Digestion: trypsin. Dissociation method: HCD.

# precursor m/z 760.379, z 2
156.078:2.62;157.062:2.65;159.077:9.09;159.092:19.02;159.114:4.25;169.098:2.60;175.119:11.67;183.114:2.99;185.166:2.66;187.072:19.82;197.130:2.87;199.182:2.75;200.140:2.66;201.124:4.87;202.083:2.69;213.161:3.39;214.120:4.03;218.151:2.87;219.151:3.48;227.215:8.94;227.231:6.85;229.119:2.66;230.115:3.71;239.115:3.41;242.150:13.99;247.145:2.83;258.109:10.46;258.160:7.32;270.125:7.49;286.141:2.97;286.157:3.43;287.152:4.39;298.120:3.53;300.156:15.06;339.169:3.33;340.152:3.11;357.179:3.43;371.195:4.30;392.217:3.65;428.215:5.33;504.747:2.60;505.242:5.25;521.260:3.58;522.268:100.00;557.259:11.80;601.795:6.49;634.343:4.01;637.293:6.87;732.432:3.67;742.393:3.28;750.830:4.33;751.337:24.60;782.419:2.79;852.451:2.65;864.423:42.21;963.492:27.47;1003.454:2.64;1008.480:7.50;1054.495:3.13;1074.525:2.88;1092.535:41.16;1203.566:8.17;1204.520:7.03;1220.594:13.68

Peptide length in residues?
A total of 13 residues.

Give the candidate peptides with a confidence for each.
DALQEVLNDPSYR
Probability correct: 90%
Close rivals: none

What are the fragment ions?
522.268 y_4+, 864.423 y_7+, 1092.535 y_9+, 963.492 y_8+, 751.337 y_6+, 187.072 b_2+, 300.156 b_3+, 242.150 int LQ, 1220.594 y_10+, 557.259 b_5+, 175.119 y_1+, 258.109 int QE, 159.077 a_2+, 1203.566 y_10-NH3+, 637.293 y_5+, 601.795 y_10-H2O++, 428.215 b_4+, 505.242 y_4-NH3+, 201.124 int EV-CO, 371.195 int LQE, 230.115 int QE-CO, 357.179 int QEV, 213.161 int VL, 339.169 int QEV-H2O, 1074.525 y_9-H2O+, 229.119 int EV, 185.166 int VL-CO

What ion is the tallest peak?
m/z 522.268, ion y_4+, the last 4 residues (PSYR), charge 1+.